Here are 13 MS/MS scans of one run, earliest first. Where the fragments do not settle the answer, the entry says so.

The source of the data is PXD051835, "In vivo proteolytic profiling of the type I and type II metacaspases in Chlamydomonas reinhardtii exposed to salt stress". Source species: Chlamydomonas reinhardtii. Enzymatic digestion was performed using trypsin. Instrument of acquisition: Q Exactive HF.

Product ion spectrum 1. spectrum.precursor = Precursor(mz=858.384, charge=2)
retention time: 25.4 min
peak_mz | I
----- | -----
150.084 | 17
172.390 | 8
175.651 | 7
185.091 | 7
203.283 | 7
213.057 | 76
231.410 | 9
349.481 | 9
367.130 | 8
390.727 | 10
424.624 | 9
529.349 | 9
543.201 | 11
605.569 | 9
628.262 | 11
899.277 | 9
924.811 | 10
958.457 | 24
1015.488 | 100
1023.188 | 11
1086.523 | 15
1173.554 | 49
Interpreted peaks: 958.457 -> y11 | 1015.488 -> y12 | 1086.523 -> y13 | 1173.554 -> y14 | 543.201 -> b6 | 185.091 -> a2
Sequences that fit:
* DPDGGTSAGGGGGGTAQTPR, probability 0.60

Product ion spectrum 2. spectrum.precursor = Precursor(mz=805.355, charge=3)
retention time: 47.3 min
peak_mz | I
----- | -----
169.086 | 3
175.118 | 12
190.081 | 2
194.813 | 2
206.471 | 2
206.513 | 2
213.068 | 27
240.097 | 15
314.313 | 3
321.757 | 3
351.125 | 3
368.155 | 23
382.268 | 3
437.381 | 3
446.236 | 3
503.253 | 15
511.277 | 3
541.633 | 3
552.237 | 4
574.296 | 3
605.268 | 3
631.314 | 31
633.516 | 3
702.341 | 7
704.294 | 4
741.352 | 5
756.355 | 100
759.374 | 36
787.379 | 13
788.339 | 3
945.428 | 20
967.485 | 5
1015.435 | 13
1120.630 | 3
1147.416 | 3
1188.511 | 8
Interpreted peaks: 175.118 -> y1 | 446.236 -> y4 | 503.253 -> y5 | 574.296 -> y6 | 631.314 -> y7 | 702.341 -> y8 | 759.374 -> y9 | 945.428 -> y11 | 1188.511 -> y14 | 1015.435 -> y24 2+ | 741.352 -> y9-H2O | 240.097 -> b2-NH3 | 368.155 -> b3-NH3
Sequences that fit:
* QQQPTGANGASDAGGEGEGAGAGAAER, probability 0.90
Modified residues: none
Protein match: DEAD box RNA helicase (CHLRE_16g683500v5, A0A2K3CUX2)
Taxon: Chlamydomonas reinhardtii
Residues whose order the peaks leave open: P4-A13, G14-E16, G17-E18, A24-E26

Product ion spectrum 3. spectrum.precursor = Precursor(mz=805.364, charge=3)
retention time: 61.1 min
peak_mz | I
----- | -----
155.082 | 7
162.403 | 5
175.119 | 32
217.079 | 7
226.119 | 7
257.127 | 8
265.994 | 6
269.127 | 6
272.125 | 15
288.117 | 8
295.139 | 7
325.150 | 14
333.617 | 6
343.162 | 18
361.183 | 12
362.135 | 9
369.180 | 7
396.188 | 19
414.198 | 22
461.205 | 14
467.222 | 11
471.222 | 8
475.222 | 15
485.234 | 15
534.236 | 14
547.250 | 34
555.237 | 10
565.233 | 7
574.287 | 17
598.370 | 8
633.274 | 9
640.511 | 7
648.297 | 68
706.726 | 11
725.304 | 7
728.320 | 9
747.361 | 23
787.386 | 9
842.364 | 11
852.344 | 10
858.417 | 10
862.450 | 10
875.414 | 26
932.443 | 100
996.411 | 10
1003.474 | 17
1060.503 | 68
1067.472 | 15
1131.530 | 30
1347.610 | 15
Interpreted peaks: 175.119 -> y1 | 361.183 -> y3 | 547.250 -> y5 | 648.297 -> y6 | 747.361 -> y7 | 875.414 -> y9 | 932.443 -> y10 | 1003.474 -> y11 | 1060.503 -> y12 | 1131.530 -> y13 | 1347.610 -> y15 | 272.125 -> b3 | 343.162 -> b4 | 414.198 -> b5 | 485.234 -> b6 | 728.320 -> b9 | 842.364 -> b11 | 1067.472 -> b14 | 325.150 -> b4-H2O | 396.188 -> b5-H2O | 467.222 -> b6-H2O | 155.082 -> internal GP | 226.119 -> internal PGA | 257.127 -> internal AAGG | 269.127 -> internal GGPG | 288.117 -> internal ASE
Sequences that fit:
* EAAAAAGGEGGPGASEAGAGAGVTGEADR, probability 0.99
Modified residues: none
Protein match: Multiple myeloma tumor-associated protein 2-like N-terminal domain-containing protein (CHLRE_18g749347v5, A0A2K3CNJ3)
Taxon: Chlamydomonas reinhardtii
Residues whose order the peaks leave open: E1-A3, G7-E9, P12-A14, S15-E16, A21-G22, G25-E26, A27-D28

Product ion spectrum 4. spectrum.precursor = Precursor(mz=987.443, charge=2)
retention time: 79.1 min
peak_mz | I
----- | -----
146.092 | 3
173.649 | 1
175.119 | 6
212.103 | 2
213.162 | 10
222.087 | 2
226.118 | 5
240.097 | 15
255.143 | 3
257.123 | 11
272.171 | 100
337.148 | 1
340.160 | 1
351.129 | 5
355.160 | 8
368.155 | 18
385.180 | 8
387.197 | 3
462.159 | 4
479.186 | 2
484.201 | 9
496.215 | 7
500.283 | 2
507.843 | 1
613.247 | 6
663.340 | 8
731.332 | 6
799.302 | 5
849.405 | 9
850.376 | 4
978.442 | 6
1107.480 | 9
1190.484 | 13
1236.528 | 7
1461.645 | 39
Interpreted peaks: 175.119 -> y1 | 272.171 -> y2 | 387.197 -> y3 | 500.283 -> y4 | 663.340 -> y5 | 849.405 -> y7 | 978.442 -> y8 | 1107.480 -> y9 | 1236.528 -> y10 | 1461.645 -> y12 | 731.332 -> y12 2+ | 257.123 -> b2 | 385.180 -> b3 | 255.143 -> y2-NH3 | 240.097 -> b2-NH3 | 368.155 -> b3-NH3 | 496.215 -> b4-NH3 | 850.376 -> b7-NH3 | 226.118 -> internal QP | 337.148 -> internal PQE-H2O | 355.160 -> internal PQE | 484.201 -> internal PQEE | 613.247 -> internal PQEEE
Sequences that fit:
* QQQQPQEEEGEYIDPR, probability 0.99
Modified residues: none
Protein match: SAM-dependent MTase RsmB/NOP-type domain-containing protein (CHLRE_50g761447v5, A0A2K3CMR1)
Taxon: Chlamydomonas reinhardtii
Residues whose order the peaks leave open: P5-Q6, G10-E11

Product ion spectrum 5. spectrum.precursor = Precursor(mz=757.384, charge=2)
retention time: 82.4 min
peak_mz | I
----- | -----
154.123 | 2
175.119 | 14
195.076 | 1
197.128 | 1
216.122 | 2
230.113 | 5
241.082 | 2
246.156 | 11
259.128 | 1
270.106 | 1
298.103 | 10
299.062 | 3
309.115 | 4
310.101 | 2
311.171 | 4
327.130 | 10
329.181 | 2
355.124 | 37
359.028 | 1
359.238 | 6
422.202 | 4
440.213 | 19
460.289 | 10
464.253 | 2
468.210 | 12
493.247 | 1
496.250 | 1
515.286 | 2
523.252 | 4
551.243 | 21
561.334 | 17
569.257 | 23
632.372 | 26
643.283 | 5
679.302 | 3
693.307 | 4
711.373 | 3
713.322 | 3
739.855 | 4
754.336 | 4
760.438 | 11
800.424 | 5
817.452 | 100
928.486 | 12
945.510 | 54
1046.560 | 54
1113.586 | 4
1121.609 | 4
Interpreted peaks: 175.119 -> y1 | 246.156 -> y2 | 359.238 -> y3 | 460.289 -> y4 | 561.334 -> y5 | 632.372 -> y6 | 760.438 -> y7 | 817.452 -> y8 | 945.510 -> y9 | 1046.560 -> y10 | 241.082 -> b2 | 298.103 -> b3 | 355.124 -> b4 | 468.210 -> b5 | 569.257 -> b6 | 754.336 -> b8 | 800.424 -> y8-NH3 | 928.486 -> y9-NH3 | 464.253 -> y9-H2O 2+ | 551.243 -> b6-H2O | 679.302 -> b7-H2O | 270.106 -> a3 | 327.130 -> a4 | 440.213 -> a5 | 230.113 -> internal TQ | 329.181 -> internal GGLT
Sequences that fit:
* (pyro)-QEGGLTQGQATTLAR, probability 0.99
Modified residues: cyclisation to pyroglutamate on the N-terminus
Protein match: FHA domain-containing protein (CHLRE_03g152450v5, A0A2K3DVT6)
Taxon: Chlamydomonas reinhardtii
Residues whose order the peaks leave open: Q1-E2

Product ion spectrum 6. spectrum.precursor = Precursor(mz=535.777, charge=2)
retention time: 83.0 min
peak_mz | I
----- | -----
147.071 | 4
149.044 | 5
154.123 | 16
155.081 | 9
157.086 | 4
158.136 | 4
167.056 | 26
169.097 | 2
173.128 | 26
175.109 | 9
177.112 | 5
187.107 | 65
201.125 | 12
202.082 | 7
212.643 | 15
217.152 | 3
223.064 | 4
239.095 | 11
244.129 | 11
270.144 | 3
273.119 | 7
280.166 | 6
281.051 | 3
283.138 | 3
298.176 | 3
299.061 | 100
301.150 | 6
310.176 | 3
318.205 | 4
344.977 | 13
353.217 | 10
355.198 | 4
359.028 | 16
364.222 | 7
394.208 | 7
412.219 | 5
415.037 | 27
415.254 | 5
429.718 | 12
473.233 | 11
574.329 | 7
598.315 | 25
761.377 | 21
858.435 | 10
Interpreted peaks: 187.107 -> y2 | 244.129 -> y3 | 301.150 -> y4 | 598.315 -> y7 | 201.125 -> b2 | 473.233 -> b5 | 169.097 -> y2-H2O | 283.138 -> y4-H2O | 270.144 -> b3-H2O | 173.128 -> a2 | 273.119 -> internal SNA | 280.166 -> internal PSL-H2O | 298.176 -> internal PSL | 355.198 -> internal PSLG | 412.219 -> internal PSLGG
Sequences that fit:
* SLSNAPSLGGPA, probability 0.90
Modified residues: none
Protein match: UspA domain-containing protein (CHLRE_13g565250v5, A0A2K3CZ86)
Taxon: Chlamydomonas reinhardtii
Residues whose order the peaks leave open: S1-L2, S3-A5, P6-L8, P11-A12

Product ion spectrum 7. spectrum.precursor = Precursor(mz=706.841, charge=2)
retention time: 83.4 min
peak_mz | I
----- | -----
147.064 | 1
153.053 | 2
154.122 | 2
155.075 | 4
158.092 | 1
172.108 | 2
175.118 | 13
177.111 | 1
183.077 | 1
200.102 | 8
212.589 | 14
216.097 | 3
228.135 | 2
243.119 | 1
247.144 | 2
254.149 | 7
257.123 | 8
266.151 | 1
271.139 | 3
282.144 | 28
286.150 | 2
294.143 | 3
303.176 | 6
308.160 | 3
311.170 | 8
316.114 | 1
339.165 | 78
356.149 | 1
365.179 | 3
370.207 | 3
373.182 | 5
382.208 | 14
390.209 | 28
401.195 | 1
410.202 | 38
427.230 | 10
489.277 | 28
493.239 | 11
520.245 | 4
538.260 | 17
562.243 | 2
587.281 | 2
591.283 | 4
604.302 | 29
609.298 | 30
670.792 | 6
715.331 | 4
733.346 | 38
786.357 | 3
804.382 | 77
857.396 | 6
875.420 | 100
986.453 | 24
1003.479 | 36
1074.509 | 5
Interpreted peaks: 175.118 -> y1 | 303.176 -> y2 | 390.209 -> y3 | 489.277 -> y4 | 604.302 -> y5 | 733.346 -> y6 | 804.382 -> y7 | 875.420 -> y8 | 1003.479 -> y9 | 1074.509 -> y10 | 282.144 -> b3 | 339.165 -> b4 | 410.202 -> b5 | 538.260 -> b6 | 609.298 -> b7 | 158.092 -> y1-NH3 | 286.150 -> y2-NH3 | 373.182 -> y3-NH3 | 587.281 -> y5-NH3 | 715.331 -> y6-H2O | 986.453 -> y9-NH3 | 493.239 -> y9-H2O 2+ | 520.245 -> b6-H2O | 591.283 -> b7-H2O | 254.149 -> a3 | 311.170 -> a4 | 382.208 -> a5 | 172.108 -> internal AQ-CO | 200.102 -> internal AQ | 216.097 -> internal SQ | 228.135 -> internal GLG | 257.123 -> internal GAQ | 271.139 -> internal AQA | 316.114 -> internal AED | 370.207 -> internal LGAQ
Sequences that fit:
* (pyro)-QGLGAQAAEDVSQR, probability 0.99
Modified residues: cyclisation to pyroglutamate on the N-terminus
Protein match: Uncharacterized protein (CHLRE_17g734350v5, A0A2K3CR91)
Taxon: Chlamydomonas reinhardtii
Residues whose order the peaks leave open: Q1-L3

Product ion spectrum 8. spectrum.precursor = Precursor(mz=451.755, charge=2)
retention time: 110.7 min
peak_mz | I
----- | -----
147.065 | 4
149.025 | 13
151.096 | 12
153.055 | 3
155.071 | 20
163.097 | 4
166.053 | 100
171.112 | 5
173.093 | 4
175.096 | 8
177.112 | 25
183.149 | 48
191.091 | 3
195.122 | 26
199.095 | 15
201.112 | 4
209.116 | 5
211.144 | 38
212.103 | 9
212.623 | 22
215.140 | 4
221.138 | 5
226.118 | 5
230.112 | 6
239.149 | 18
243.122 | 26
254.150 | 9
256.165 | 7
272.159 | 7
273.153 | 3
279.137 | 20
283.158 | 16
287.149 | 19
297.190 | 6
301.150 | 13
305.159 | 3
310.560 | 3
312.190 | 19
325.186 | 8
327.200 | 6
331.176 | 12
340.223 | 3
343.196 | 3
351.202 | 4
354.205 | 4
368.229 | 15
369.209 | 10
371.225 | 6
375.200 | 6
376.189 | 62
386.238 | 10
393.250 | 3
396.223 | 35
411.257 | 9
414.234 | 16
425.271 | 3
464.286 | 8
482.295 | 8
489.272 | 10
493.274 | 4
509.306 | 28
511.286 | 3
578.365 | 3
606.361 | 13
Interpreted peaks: 166.053 -> y1 | 279.137 -> y2 | 376.189 -> y3 | 489.272 -> y4 | 171.112 -> b2 | 272.159 -> b3 | 343.196 -> b4 | 414.234 -> b5 | 215.140 -> y2-CH4SO | 312.190 -> y3-CH4SO | 254.150 -> b3-H2O | 325.186 -> b4-H2O | 396.223 -> b5-H2O | 509.306 -> b6-H2O | 606.361 -> b7-H2O | 386.238 -> a5 | 212.103 -> internal GTA-H2O | 230.112 -> internal GTA | 256.165 -> internal AAL | 301.150 -> internal GTAA
Sequences that fit:
* LGTAALPIM(ox), probability 0.99
Modified residues: oxidation on M9
Protein match: Eukaryotic translation initiation factor 3 subunit F (CHLRE_16g654500v5, A0A2K3CT30)
Taxon: Chlamydomonas reinhardtii
Residues whose order the peaks leave open: L1-G2

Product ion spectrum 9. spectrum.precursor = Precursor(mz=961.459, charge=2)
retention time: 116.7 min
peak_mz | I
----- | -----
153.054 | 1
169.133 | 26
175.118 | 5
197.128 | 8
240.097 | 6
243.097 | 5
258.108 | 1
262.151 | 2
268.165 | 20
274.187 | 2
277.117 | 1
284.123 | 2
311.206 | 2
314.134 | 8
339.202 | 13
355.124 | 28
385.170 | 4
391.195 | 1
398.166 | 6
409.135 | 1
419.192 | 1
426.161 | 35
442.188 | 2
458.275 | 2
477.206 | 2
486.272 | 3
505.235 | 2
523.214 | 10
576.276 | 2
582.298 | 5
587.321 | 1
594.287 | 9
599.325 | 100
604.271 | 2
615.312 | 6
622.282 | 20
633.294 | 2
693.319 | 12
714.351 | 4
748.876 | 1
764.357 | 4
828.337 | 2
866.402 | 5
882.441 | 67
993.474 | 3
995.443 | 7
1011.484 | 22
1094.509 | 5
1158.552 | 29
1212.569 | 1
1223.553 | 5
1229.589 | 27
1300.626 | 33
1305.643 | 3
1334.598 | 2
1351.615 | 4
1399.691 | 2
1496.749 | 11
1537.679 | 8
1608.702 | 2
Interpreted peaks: 175.118 -> y1 | 274.187 -> y2 | 599.325 -> y5 | 714.351 -> y6 | 882.441 -> y8 | 1011.484 -> y9 | 1158.552 -> y10 | 1229.589 -> y11 | 1300.626 -> y12 | 1399.691 -> y13 | 1496.749 -> y14 | 748.876 -> y14 2+ | 240.097 -> b2 | 355.124 -> b3 | 426.161 -> b4 | 523.214 -> b5 | 622.282 -> b6 | 693.319 -> b7 | 764.357 -> b8 | 582.298 -> y5-NH3 | 993.474 -> y9-H2O | 1212.569 -> y11-NH3 | 409.135 -> b4-NH3 | 604.271 -> b6-H2O | 398.166 -> a4 | 594.287 -> a6 | 169.133 -> internal PV-CO | 197.128 -> internal PV | 268.165 -> internal APV | 277.117 -> internal FE | 284.123 -> internal DAP | 339.202 -> internal APVA | 419.192 -> internal AAFE | 486.272 -> internal PVAAF | 615.312 -> internal PVAAFE
Sequences that fit:
* (pyro)-QQDAPVAAFEPADPNNVR, probability 0.99
Modified residues: cyclisation to pyroglutamate on the N-terminus
Protein match: Dynein axonemal assembly factor 10 (dnaaf10, A8J3F6)
Taxon: Chlamydomonas reinhardtii
Residues whose order the peaks leave open: Q1-Q2, P11-A12, P14-N16

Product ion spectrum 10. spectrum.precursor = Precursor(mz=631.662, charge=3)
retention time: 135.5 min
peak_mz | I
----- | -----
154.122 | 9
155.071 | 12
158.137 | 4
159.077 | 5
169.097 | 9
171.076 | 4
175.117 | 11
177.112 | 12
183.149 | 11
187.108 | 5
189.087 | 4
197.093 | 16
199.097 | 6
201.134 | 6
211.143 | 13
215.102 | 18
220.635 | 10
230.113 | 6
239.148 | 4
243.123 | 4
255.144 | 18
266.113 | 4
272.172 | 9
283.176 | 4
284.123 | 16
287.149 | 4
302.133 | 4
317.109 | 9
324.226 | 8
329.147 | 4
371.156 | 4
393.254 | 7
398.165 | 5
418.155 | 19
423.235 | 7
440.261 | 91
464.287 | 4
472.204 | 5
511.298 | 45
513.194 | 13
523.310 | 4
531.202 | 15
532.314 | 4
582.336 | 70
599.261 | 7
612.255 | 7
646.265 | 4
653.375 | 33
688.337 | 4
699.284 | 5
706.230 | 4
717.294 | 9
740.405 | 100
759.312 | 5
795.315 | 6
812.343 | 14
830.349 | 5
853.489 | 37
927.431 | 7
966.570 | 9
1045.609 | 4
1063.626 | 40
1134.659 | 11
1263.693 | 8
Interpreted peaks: 175.117 -> y1 | 272.172 -> y2 | 440.261 -> y4 | 220.635 -> y4 2+ | 511.298 -> y5 | 582.336 -> y6 | 653.375 -> y7 | 740.405 -> y8 | 853.489 -> y9 | 966.570 -> y10 | 1063.626 -> y11 | 532.314 -> y11 2+ | 1134.659 -> y12 | 1263.693 -> y13 | 215.102 -> b2 | 302.133 -> b3 | 531.202 -> b5 | 759.312 -> b7 | 830.349 -> b8 | 255.144 -> y2-NH3 | 423.235 -> y4-NH3 | 1045.609 -> y11-H2O | 523.310 -> y11-H2O 2+ | 197.093 -> b2-H2O | 284.123 -> b3-H2O | 398.165 -> b4-H2O | 513.194 -> b5-H2O | 612.255 -> b6-H2O | 812.343 -> b8-H2O | 187.108 -> a2 | 159.077 -> internal SA | 169.097 -> internal AP | 171.076 -> internal TS-H2O | 183.149 -> internal PL-CO | 189.087 -> internal TS | 211.143 -> internal PL | 230.113 -> internal SAA | 317.109 -> internal SND | 324.226 -> internal PLL | 329.147 -> internal NDV | 418.155 -> internal TSND
Sequences that fit:
* (ac)-ATSNDVEAPLLSAAAPAPR, probability 0.99
Modified residues: acetylation on the N-terminus
Protein match: Uncharacterized protein (CHLRE_02g107550v5, A8I3U7)
Taxon: Chlamydomonas reinhardtii
Residues whose order the peaks leave open: A1-T2, N4-D5, P16-A17

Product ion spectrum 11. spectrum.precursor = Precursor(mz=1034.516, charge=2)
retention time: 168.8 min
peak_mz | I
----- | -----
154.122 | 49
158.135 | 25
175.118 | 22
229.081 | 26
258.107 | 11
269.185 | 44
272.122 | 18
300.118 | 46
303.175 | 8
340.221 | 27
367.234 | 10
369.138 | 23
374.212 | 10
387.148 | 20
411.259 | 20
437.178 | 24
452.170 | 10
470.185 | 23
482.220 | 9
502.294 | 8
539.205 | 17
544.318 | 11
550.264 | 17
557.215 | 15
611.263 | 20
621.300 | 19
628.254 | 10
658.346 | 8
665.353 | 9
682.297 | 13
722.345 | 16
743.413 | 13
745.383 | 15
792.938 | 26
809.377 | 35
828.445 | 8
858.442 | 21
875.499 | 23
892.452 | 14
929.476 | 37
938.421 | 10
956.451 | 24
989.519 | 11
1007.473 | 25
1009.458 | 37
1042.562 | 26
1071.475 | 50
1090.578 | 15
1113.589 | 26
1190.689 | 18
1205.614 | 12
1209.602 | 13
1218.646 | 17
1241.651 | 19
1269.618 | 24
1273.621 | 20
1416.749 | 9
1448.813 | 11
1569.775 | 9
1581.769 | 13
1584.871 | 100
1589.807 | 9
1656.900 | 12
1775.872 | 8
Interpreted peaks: 175.118 -> y1 | 303.175 -> y3 | 374.212 -> y4 | 544.318 -> y6 | 743.413 -> y8 | 858.442 -> y9 | 929.476 -> y10 | 1042.562 -> y11 | 1113.589 -> y12 | 1241.651 -> y13 | 1569.775 -> y16 | 258.107 -> b2 | 482.220 -> b4-NH3 | 611.263 -> b5-NH3 | 682.297 -> b6-NH3 | 809.377 -> b7-H2O | 938.421 -> b8-NH3 | 1009.458 -> b9-NH3
Sequences that fit:
* QELQEAQQALADAQGLAAGR, probability 0.90
Modified residues: none
Protein match: Kinesin motor domain-containing protein (CHLRE_13g588600v5, A0A2K3D0X3)
Taxon: Chlamydomonas reinhardtii
Residues whose order the peaks leave open: Q1-E2, L3-Q4, E5-Q7, A13-Q14, G15-L16, A18-G19

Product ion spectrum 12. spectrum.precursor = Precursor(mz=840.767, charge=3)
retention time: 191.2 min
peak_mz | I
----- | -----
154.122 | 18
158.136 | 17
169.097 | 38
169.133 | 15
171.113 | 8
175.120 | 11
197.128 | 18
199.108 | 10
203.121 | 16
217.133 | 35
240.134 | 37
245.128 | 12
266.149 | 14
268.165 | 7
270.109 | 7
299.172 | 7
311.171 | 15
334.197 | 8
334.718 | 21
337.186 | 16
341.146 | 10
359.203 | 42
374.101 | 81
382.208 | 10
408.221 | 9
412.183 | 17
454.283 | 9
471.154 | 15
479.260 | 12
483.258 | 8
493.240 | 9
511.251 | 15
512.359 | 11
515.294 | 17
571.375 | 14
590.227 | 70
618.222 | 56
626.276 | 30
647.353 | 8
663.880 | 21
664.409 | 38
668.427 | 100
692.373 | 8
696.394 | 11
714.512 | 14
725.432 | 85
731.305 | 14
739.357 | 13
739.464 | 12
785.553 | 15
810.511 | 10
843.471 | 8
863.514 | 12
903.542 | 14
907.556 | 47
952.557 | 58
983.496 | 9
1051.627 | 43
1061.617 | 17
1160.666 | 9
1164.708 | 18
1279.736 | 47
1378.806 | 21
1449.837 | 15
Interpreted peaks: 175.120 -> y1 | 359.203 -> y3 | 515.294 -> y5 | 725.432 -> y7 | 952.557 -> y9 | 1051.627 -> y10 | 1164.708 -> y11 | 1279.736 -> y12 | 1378.806 -> y13 | 1449.837 -> y14 | 374.101 -> b3 | 471.154 -> b4 | 618.222 -> b5 | 731.305 -> b6 | 590.227 -> a5 | 268.165 -> internal PLG | 270.109 -> internal PDG | 299.172 -> internal GAAV | 341.146 -> internal PDGA | 382.208 -> internal NPLG | 412.183 -> internal PDGAA | 511.251 -> internal PDGAAV
Sequences that fit:
* (pyro)-QDM(ox)PFLPDGAAVDIVLNPLGVPSR, probability 0.99
Modified residues: cyclisation to pyroglutamate on the N-terminus and oxidation on M3
Protein match: DNA-directed RNA polymerase subunit beta C-terminal section (rpoB2, Q8HTL7)
Taxon: Chlamydomonas reinhardtii
Residues whose order the peaks leave open: Q1-M3, P7-A10, L16-N17, P18-L19, G20-V21, P22-S23

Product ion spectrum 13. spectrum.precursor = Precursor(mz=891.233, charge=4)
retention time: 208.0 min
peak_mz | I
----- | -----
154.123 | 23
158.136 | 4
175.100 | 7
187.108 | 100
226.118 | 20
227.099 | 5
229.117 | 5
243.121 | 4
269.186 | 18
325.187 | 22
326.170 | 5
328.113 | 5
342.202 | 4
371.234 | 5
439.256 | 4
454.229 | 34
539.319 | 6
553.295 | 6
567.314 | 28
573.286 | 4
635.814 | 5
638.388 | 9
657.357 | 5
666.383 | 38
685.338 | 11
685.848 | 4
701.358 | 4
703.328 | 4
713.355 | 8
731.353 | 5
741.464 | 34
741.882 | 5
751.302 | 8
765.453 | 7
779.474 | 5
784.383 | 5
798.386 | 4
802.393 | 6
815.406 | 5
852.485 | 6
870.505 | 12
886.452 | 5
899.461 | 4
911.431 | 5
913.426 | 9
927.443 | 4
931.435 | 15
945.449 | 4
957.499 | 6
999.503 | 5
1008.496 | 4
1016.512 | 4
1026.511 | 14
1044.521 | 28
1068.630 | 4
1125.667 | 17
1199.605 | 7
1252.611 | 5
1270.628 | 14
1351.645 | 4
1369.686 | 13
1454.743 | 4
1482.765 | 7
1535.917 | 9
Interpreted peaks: 187.108 -> y2 | 852.485 -> y8 | 229.117 -> b2 | 573.286 -> b6 | 731.353 -> b8 | 802.393 -> b9 | 931.435 -> b10 | 1044.521 -> b11 | 1270.628 -> b13 | 1369.686 -> b14 | 1482.765 -> b15 | 713.355 -> b8-H2O | 784.383 -> b9-H2O | 913.426 -> b10-H2O | 1026.511 -> b11-H2O | 1252.611 -> b13-H2O | 325.187 -> internal VPQ | 326.170 -> internal PEV | 342.202 -> internal EVL | 439.256 -> internal LPEV | 454.229 -> internal PQVE | 567.314 -> internal PQVEL | 657.357 -> internal PEVLFA | 666.383 -> internal PQVELV
Sequences that fit:
* VESGSLSAAELPEVLFATQAANGAALLVPQVELVPA, probability 0.90
Modified residues: none
Protein match: Galactokinase (CHLRE_17g732300v5, A0A2K3CR25)
Taxon: Chlamydomonas reinhardtii
Residues whose order the peaks leave open: V1-E2, S3-L6, S7-A8, P12-E13, F16-V28, P29-V34, P35-A36